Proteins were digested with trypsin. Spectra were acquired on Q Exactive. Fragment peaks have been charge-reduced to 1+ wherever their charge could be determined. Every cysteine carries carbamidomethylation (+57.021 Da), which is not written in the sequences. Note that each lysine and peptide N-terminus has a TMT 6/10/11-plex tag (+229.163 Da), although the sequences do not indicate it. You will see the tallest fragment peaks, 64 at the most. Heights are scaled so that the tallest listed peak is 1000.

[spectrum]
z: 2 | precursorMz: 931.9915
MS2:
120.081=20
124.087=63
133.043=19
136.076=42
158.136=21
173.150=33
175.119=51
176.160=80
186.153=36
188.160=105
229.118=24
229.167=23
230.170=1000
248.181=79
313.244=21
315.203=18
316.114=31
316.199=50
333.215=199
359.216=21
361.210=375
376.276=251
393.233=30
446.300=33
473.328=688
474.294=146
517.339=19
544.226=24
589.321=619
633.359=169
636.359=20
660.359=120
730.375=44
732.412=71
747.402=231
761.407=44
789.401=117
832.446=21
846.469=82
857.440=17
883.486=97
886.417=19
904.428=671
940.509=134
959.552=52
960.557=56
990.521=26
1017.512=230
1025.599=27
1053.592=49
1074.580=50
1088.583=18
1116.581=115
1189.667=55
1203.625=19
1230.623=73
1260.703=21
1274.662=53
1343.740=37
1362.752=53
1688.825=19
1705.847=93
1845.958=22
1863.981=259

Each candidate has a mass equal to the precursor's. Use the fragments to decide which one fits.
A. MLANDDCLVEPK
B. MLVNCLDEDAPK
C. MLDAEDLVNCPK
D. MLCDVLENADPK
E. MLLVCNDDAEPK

MLDAEDLVNCPK, option C.

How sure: very high, 99%
Matched peaks: 133.04: Imm-C(cam); 229.12: internal LD; 230.17: cleaved tag; 316.11: internal DAE; 333.22: a1; 361.21: b1; 376.28: y1; 446.30: a2; 473.33: y2; 474.29: b2; 589.32: b3; 633.36: y3; 660.36: b4; 730.38: y4-NH3; 747.40: y4; 761.41: a5; 789.40: b5; 846.47: y5; 886.42: b6-H2O; 904.43: b6; 959.55: y6; 960.56: y6 isotope; 1017.51: b7; 1074.58: y7; 1088.58: a8; 1116.58: b8; 1203.63: y8; 1230.62: b9; 1274.66: y9